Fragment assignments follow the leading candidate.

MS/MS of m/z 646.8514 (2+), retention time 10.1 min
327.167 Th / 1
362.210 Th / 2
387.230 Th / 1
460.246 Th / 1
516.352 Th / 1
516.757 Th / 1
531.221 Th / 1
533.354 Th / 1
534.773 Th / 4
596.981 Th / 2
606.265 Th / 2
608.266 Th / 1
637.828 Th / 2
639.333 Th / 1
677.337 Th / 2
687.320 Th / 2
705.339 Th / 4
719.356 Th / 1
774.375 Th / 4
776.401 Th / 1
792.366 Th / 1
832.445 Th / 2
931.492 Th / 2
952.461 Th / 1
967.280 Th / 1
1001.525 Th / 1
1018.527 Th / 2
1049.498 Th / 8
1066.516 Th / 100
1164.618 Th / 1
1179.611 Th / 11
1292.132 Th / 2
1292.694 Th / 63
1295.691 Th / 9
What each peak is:
1066.516 y9
1292.694 precursor
1179.611 y10
1049.498 y9-NH3
687.320 y6-NH3
606.265 internal-PH[Carbamidomethyl]ANE
931.492 b8
832.445 b7
362.210 y3
1018.527 b9
1001.525 b9-NH3
952.461 y8-NH3
Peptide call: LLPH[Carbamidomethyl]ANEVSQK [40%] or LLPHANE[Carbamidomethyl]VSQK [5%]
The site of the modification is ambiguous.

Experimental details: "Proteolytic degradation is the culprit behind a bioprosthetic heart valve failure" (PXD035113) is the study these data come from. The sample under study is from Homo sapiens. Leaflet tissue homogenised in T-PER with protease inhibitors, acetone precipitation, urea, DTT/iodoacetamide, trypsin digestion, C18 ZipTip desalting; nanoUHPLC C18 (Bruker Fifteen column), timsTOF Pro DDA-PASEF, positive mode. Proteins were subjected to digestion with trypsin.